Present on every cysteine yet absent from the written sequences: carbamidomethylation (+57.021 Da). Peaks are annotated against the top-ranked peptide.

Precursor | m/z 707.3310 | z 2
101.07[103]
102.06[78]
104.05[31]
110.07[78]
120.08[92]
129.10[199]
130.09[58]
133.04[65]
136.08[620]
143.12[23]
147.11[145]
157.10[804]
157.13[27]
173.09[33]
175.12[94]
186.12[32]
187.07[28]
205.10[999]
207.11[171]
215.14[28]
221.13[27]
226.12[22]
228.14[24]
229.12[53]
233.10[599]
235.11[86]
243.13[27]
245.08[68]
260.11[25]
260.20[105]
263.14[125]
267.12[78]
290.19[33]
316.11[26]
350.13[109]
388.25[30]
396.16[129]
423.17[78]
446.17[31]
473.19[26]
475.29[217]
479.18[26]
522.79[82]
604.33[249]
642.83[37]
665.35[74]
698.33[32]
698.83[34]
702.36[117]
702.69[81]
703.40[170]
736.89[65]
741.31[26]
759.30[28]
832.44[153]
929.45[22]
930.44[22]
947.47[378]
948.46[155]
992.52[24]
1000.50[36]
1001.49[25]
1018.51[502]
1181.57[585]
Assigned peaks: 101.07 immonium Q, 102.06 immonium E, 104.05 immonium M, 129.10 y1-H2O, 130.09 y1-NH3, 136.08 immonium Y, 147.11 y1, 187.07 AD internal, 205.10 a2, 207.11 YA-CO internal, 229.12 EV internal, 233.10 b2, 235.11 YA internal, 245.08 DE internal, 260.20 y2, 316.11 ADE internal, 350.13 YAD internal, 388.25 y3, 396.16 b3, 473.19 DEVE internal, 475.29 y4, 479.18 YADE internal, 604.33 y5, 698.33 precursor-H2O++, 698.83 precursor-H2O++ isotope, 703.40 y6, 832.44 y7, 930.44 y8-NH3, 947.47 y8, 1000.50 y9-H2O, 1018.51 y9, 1181.57 y10
Call: TMYADEVESQLK (confidence 0.99)
Molecular formula: C60H96N14O23S | Neutral mass: 1412.647 Da | Order not fixed by the main ion series: T1-M2

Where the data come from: Sample organism: Homo sapiens. Note that fragmentation was by HCD.